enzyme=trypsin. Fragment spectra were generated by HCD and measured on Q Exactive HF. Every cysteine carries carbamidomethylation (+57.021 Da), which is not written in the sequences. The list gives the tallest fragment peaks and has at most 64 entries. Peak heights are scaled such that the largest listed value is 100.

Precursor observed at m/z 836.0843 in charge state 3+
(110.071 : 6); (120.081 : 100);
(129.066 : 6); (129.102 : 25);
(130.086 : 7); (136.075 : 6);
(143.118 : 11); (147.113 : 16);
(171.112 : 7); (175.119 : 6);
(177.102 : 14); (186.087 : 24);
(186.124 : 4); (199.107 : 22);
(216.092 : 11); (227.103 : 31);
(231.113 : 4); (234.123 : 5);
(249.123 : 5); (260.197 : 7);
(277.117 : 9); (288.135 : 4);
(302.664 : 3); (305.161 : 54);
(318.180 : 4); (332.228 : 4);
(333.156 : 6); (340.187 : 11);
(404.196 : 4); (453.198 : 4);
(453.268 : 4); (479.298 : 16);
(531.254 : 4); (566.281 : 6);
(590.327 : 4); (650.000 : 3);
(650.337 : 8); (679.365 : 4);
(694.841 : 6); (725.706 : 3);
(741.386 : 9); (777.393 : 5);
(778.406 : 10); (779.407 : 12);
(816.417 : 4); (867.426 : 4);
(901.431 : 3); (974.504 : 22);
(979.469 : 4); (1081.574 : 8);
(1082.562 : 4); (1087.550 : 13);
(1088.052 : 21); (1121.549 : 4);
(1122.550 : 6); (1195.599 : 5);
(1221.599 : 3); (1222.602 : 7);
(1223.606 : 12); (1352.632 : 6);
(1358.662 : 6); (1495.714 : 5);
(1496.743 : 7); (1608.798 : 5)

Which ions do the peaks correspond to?
147.11: y1
332.23: y3
479.30: y4
741.39: y6
1081.57: y9
1195.60: y10
1358.66: y11
1495.71: y12
1608.80: y13
974.50: y16++
1087.55: y18++
129.07: b2
186.09: b3
333.16: b4
129.10: y1-H2O
130.09: y1-NH3
305.16: a4
340.19: int PEI
453.20: int PEPE
453.27: int PEII
566.28: int PEPEI
590.33: int PEIIH
679.37: int PEPEII
110.07: immonium H
120.08: immonium F
136.08: immonium Y
1088.05: y18++ 13C

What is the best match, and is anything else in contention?
AGGFPEPEIIHYNPKDFDFGKK
Match probability: 99%
Lower-ranked matches: none in contention

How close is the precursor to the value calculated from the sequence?
m/z (calc) = 836.0849; error = -0.7 ppm.